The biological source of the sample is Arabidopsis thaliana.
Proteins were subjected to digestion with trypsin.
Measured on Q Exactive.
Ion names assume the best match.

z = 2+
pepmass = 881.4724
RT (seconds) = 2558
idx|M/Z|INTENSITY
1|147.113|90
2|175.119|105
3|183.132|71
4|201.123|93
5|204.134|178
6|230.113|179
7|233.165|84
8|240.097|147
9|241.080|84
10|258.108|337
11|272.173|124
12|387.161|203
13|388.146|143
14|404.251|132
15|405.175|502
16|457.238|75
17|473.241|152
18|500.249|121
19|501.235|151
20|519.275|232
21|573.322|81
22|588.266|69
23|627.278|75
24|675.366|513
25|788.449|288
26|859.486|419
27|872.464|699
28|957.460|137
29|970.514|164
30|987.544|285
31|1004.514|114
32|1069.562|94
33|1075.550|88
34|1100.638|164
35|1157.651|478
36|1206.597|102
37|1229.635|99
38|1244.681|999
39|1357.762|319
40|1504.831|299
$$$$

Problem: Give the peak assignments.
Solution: 147.113 -> y1; 204.134 -> y2; 404.251 -> y4; 519.275 -> y5; 675.366 -> y7; 788.449 -> y8; 859.486 -> y9; 987.544 -> y10; 1100.638 -> y11; 1157.651 -> y12; 1244.681 -> y13; 1357.762 -> y14; 1504.831 -> y15; 258.108 -> b2; 405.175 -> b3; 970.514 -> y10-NH3; 240.097 -> b2-H2O; 241.080 -> b2-NH3; 387.161 -> b3-H2O; 388.146 -> b3-NH3; 500.249 -> b4-H2O; 501.235 -> b4-NH3; 588.266 -> b5-NH3; 957.460 -> b9-NH3; 1069.562 -> b10-H2O; 230.113 -> a2; 872.464 -> parent-H2O²⁺; 201.123 -> internal-IS

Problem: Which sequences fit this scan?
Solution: QEFISGLQALGVDSIGK, probability 0.99

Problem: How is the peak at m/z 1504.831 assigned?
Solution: m/z: 1504.831 | Ion: y15 | Description: the last 15 residues (FISGLQALGVDSIGK), charge 1+

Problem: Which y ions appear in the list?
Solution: y1, y2, y4, y5, y7, y8, y9, y10, y11, y12, y13, y14 and y15.

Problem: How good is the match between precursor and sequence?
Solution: The m/z calculates to 881.4727, so the error is -0.4 ppm.